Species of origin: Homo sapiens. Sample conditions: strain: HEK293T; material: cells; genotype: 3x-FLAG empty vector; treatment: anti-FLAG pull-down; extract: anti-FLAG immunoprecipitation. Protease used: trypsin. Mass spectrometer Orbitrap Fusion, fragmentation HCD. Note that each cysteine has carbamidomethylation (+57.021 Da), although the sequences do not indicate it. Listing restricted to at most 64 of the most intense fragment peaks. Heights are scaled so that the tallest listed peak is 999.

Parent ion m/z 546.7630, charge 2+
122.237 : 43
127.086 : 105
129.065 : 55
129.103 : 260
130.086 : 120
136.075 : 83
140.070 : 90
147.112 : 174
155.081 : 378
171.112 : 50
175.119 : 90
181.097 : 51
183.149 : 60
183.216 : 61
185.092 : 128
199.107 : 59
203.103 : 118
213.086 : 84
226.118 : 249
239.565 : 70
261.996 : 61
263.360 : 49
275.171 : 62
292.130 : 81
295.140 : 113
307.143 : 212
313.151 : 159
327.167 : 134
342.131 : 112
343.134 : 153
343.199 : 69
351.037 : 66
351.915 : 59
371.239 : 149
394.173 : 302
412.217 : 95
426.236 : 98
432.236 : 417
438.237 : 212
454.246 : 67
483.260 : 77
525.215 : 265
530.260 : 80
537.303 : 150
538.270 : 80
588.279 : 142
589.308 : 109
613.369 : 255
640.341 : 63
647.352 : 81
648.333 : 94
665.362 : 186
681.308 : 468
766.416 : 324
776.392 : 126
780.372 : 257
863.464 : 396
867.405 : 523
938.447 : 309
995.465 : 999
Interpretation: SPQVDKMCK (0.45); else SQPVDKMCK (0.25)
The order of two neighbouring residues is in doubt.
Neutral mass: 1091.511 Da
Annotation, assuming the first: y_1 = 147.11, y_2 = 307.14, y_5 = 681.31, y_6 = 780.37, b_2 = 185.09, b_3 = 313.15, b_4 = 412.22, y_1-H2O = 129.10, y_1-NH3 = 130.09, b_3-H2O = 295.14